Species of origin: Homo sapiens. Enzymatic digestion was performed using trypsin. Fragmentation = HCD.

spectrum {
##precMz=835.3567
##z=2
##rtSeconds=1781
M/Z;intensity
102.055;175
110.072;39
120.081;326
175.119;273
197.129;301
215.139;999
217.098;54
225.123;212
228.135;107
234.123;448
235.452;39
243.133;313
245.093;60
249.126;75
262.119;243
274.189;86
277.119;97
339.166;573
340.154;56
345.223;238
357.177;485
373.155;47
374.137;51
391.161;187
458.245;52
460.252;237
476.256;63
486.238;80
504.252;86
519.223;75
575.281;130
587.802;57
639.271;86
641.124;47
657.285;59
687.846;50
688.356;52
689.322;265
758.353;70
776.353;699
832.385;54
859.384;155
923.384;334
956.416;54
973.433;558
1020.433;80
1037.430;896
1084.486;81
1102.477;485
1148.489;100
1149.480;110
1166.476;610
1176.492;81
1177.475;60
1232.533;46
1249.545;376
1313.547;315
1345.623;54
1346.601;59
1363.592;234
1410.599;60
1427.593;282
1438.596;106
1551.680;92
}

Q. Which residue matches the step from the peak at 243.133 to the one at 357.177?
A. Observed 114.044, residue mass 114.043, matched to asparagine (N).

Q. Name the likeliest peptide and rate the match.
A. EINFENM[+15.9949]SNDDAVR
Estimated probability: 99%

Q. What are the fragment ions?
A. a1 at 102.06, imm F at 120.08, y1 at 175.12, a2 at 215.14, b2-H2O at 225.12, int. IN at 228.14, int. NF-CO at 234.12, b2 at 243.13, int. FE-CO at 249.13, int. NF at 262.12, y2 at 274.19, int. FE at 277.12, b3-H2O at 339.17, b3-NH3 at 340.15, y3 at 345.22, b3 at 357.18, int. NFE at 391.16, y4 at 460.25, b4-H2O at 486.24, b4 at 504.25, y9^2 at 519.22, y5 at 575.28, y11^2 at 657.29, y6 at 689.32, y7-H2O at 758.35, y7 at 776.35, y8 at 923.38, y9-CH4SO at 973.43, y9 at 1037.43, y10-CH4SO at 1102.48, y10 at 1166.48, y11-CH4SO at 1249.55, y11 at 1313.55, y12-CH4SO at 1363.59, y12 at 1427.59

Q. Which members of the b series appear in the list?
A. b2, b3 and b4.

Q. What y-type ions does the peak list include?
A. y1, y2, y3, y4, y5, y6, y7, y8, y9, y10, y11 and y12.

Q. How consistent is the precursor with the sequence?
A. Error in ppm: -3.7 (calculated m/z 835.3598).

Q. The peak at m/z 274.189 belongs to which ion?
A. The peak at m/z 274.189 is y2: the last 2 residues (VR), charge 1+.